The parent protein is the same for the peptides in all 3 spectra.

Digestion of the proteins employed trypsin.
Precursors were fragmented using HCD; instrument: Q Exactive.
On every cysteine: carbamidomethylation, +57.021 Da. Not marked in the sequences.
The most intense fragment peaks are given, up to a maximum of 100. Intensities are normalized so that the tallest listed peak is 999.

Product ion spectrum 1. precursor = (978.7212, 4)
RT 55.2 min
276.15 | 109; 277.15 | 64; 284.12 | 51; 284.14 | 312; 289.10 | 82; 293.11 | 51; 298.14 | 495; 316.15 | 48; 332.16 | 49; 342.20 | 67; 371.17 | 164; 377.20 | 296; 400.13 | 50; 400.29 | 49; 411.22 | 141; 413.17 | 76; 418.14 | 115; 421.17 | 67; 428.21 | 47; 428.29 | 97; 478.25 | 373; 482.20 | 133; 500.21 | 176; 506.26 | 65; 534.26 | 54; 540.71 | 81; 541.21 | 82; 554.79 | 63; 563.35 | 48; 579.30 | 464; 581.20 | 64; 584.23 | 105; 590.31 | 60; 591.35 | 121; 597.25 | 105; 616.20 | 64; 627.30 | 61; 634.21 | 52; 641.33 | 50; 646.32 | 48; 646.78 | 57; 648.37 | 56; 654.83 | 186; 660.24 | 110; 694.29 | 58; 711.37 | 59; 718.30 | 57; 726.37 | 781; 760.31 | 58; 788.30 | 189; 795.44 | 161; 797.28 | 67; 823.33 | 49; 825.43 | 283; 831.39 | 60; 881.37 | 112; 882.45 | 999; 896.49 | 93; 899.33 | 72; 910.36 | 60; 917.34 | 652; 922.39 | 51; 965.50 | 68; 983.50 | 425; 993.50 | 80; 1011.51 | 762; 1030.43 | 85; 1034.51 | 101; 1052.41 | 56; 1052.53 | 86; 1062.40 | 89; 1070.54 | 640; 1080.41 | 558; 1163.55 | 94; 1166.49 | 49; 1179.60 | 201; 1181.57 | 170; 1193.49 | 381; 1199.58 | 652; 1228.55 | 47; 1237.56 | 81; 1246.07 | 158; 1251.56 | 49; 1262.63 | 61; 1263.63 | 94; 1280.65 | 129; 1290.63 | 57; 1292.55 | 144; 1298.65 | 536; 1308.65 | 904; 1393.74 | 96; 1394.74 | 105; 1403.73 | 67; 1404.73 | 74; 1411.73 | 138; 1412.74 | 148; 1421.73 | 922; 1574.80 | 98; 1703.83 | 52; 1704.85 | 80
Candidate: KISVYGFTDPAEIPWSECGAEYIVESTGVFTTTEK
Reliability: confident, 99%
Matched peaks:
- 276.15: y2
- 277.15: int. YI
- 284.12: int. DPA
- 284.14: int. PW
- 289.10: int. CGA
- 293.11: int. EY
- 298.14: int. PAE
- 316.15: int. VES
- 342.20: int. IVE
- 371.17: int. PWS
- 377.20: y3
- 400.29: a4
- 411.22: int. PAEI
- 413.17: int. DPAE
- 418.14: int. ECGA
- 421.17: int. GFTD
- 428.29: b4
- 478.25: y4
- 500.21: int. PWSE
- 506.26: b9²⁺
- 554.79: b10²⁺
- 563.35: a5
- 579.30: y5
- 590.31: b11²⁺
- 591.35: b5
- 648.37: b6
- 654.83: b12²⁺
- 660.24: int. PWSEC
- 711.37: b13²⁺
- 726.37: y6
- 795.44: b7
- 825.43: y7
- 882.45: y8
- 896.49: b8
- 983.50: y9
- 993.50: b9-H2O
- 1011.51: b9
- 1052.53: y10-H2O
- 1070.54: y10
- 1179.60: b11
- 1181.57: y11-H2O
- 1199.58: y11
- 1237.56: y22-NH3²⁺
- 1246.07: y22²⁺
- 1280.65: y12-H2O
- 1290.63: b12-H2O
- 1298.65: y12
- 1308.65: b12
- 1393.74: a13
- 1394.74: a13 iso1
- 1403.73: b13-H2O
- 1404.73: b13-H2O iso1
- 1411.73: y13
- 1412.74: y13 iso1
- 1421.73: b13
- 1574.80: y14
- 1703.83: y15
- 1704.85: b15

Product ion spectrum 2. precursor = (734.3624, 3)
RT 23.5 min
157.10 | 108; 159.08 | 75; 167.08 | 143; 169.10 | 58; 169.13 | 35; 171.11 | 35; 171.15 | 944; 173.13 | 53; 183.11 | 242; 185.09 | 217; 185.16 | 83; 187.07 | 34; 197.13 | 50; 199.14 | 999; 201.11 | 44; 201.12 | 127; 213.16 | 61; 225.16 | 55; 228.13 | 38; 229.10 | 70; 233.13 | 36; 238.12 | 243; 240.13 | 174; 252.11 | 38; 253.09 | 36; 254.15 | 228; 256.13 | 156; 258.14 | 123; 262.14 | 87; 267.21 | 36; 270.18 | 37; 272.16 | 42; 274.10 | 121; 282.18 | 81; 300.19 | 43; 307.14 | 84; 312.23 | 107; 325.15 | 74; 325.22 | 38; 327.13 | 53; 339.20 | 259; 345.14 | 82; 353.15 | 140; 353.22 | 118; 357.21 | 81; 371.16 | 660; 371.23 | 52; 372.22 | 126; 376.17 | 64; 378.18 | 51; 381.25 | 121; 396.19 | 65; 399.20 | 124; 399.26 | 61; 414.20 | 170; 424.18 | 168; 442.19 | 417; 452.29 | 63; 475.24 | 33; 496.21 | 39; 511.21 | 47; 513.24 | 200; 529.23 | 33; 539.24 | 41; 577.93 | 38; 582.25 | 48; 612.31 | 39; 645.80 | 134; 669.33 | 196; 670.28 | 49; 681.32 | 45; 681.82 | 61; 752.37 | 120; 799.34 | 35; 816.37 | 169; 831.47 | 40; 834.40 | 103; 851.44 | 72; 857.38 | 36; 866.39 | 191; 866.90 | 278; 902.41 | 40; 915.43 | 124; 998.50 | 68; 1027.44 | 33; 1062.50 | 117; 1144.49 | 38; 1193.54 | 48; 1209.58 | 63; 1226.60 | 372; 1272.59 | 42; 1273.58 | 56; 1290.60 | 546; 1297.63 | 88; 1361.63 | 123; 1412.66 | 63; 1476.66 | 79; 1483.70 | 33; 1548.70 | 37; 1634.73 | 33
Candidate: VVISAPSADAPMFVM[Oxidation]GVNHDK
Reliability: confident, 99%
Matched peaks:
- 171.15: a2
- 199.14: b2
- 238.12: int. SAP-H2O
- 254.15: int. ISA-H2O
- 256.13: int. SAP
- 262.14: y2
- 272.16: int. ISA
- 274.10: int. SAD
- 282.18: int. VIS-H2O
- 300.19: int. VIS
- 312.23: b3
- 345.14: int. SADA
- 371.16: int. PSAD
- 371.23: int. VISA
- 376.17: int. PMF
- 381.25: b4-H2O
- 399.20: y3
- 399.26: b4
- 442.19: int. PSADA
- 452.29: b5-H2O
- 475.24: int. PMFV
- 496.21: y4-NH3
- 513.24: y4
- 539.24: int. PSADAP
- 612.31: y5
- 645.80: y11²⁺
- 669.33: y6
- 681.32: y12²⁺
- 681.82: y12²⁺ iso1
- 752.37: y7-CH4SO
- 799.34: y7-NH3
- 816.37: y7
- 834.40: y16-CH4SO²⁺
- 851.44: y8-CH4SO
- 857.38: y16-H2O²⁺
- 866.39: y16²⁺
- 866.90: y16²⁺ iso1
- 915.43: y8
- 998.50: y9-CH4SO
- 1062.50: y9
- 1193.54: y10
- 1226.60: y11-CH4SO
- 1272.59: y11-H2O
- 1273.58: y11-NH3
- 1290.60: y11
- 1297.63: y12-CH4SO
- 1361.63: y12
- 1412.66: y13-CH4SO
- 1476.66: y13
- 1483.70: y14-CH4SO
- 1634.73: y15

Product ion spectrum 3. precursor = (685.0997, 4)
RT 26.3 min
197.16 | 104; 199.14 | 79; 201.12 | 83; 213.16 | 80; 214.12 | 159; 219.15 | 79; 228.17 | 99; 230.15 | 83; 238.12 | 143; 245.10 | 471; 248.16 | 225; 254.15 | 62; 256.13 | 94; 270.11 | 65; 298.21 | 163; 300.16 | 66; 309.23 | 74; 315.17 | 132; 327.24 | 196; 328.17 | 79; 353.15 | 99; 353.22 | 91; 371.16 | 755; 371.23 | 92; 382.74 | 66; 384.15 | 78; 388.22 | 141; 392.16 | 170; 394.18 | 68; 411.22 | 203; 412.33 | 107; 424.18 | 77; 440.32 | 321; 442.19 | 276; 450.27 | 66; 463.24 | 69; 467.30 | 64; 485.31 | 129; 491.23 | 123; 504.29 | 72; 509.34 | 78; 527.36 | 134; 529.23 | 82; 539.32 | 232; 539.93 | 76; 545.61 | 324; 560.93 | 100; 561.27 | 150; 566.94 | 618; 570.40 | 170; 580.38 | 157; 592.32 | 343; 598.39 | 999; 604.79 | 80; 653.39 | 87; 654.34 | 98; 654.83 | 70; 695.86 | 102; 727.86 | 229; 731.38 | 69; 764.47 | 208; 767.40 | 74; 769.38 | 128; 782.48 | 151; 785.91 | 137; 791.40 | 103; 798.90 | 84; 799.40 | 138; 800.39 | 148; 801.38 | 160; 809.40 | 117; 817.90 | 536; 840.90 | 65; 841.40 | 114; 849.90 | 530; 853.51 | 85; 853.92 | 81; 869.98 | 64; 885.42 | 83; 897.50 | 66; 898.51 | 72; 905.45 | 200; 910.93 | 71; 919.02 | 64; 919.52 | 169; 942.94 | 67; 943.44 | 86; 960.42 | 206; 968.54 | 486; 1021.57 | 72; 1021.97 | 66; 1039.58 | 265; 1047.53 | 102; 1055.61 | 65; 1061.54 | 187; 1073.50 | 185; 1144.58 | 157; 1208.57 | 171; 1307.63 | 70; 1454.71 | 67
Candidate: KVVISAPSADAPM[Oxidation]FVM[Oxidation]GVNHDKYTK
Reliability: confident, 99%
Matched peaks:
- 199.14: int. VV
- 201.12: int. IS
- 213.16: int. VI
- 214.12: int. VN
- 228.17: b2
- 230.15: y2-H2O
- 238.12: int. SAP-H2O
- 245.10: int. PM[Oxidation]
- 248.16: y2
- 256.13: int. SAP
- 309.23: b3-H2O
- 327.24: b3
- 371.16: int. PSAD
- 371.23: int. VISA
- 382.74: b8-H2O²⁺
- 392.16: int. PM[Oxidation]F
- 394.18: int. M[Oxidation]FV
- 411.22: y3
- 412.33: a4
- 440.32: b4
- 442.19: int. PSADA
- 491.23: int. PM[Oxidation]FV
- 509.34: b5-H2O
- 527.36: b5
- 539.32: y4
- 566.94: y14³⁺
- 570.40: a6
- 580.38: b6-H2O
- 598.39: b6
- 604.79: y10²⁺
- 695.86: y12-CH4SO²⁺
- 727.86: y12²⁺
- 764.47: b8-H2O
- 769.38: y13-CH4SO²⁺
- 782.48: b8
- 791.40: y6
- 801.38: y13²⁺
- 817.90: y14-CH4SO²⁺
- 840.90: y14-H2O²⁺
- 841.40: y14-NH3²⁺
- 849.90: y14²⁺
- 853.51: b9
- 885.42: y15²⁺
- 905.45: y7
- 910.93: y16-CH4SO²⁺
- 942.94: y16²⁺
- 943.44: y16²⁺ iso1
- 968.54: b10
- 1021.57: b11-H2O
- 1021.97: y18²⁺
- 1039.58: b11
- 1061.54: y9
- 1144.58: y10-CH4SO
- 1208.57: y10
- 1307.63: y11
- 1454.71: y12

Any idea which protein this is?
Glyceraldehyde-3-phosphate dehydrogenase (Cthe_0137, A3DBP9, Acetivibrio thermocellus).

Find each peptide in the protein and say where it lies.
KISVYGFTDPAEIPWSECGAEYIVESTGVFTTTEK (72-106), KVVISAPSADAPMFVMGVNHDKYTK (117-141), VVISAPSADAPMFVMGVNHDK (118-138).

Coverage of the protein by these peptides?
Covered residues: 60/336 (18%).